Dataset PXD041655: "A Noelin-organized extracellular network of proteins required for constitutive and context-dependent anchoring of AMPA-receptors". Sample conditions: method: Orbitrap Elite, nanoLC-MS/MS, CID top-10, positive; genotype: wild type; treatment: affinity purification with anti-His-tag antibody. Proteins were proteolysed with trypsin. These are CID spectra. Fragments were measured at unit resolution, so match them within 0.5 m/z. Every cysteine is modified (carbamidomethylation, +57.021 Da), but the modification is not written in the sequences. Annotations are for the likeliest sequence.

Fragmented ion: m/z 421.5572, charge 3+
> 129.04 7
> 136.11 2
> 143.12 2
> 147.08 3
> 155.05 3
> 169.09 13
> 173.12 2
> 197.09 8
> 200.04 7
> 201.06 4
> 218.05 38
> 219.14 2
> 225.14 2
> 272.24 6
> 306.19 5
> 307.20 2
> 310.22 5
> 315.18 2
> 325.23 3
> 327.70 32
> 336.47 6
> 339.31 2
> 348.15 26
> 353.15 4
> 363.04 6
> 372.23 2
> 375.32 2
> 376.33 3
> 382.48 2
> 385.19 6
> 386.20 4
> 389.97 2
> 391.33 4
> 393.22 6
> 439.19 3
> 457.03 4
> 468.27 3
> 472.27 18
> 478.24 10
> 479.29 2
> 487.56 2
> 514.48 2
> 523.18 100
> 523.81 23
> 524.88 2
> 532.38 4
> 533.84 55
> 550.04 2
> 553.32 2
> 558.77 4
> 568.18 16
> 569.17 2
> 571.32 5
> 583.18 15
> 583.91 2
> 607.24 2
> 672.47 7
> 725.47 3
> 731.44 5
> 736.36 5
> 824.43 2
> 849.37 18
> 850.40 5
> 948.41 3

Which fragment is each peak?
y1: 147.08
y2: 218.05
y5: 532.38
y6++: 348.15
y7: 824.43
y9++: 533.84
y10++: 583.18
b2: 197.09
b3: 310.22
b4: 439.19
b5: 568.18
b6: 731.44
b9++: 523.18
b10++: 558.77
y1-H2O: 129.04
y2-H2O: 200.04
y3-H2O: 315.18
a2: 169.09
Y immonium: 136.11
b5 isotope: 569.17

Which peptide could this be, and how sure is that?
PVLEEYKADAK
Reliability: very strong

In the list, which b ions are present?
b2, b3, b4, b5, b6, b9 and b10.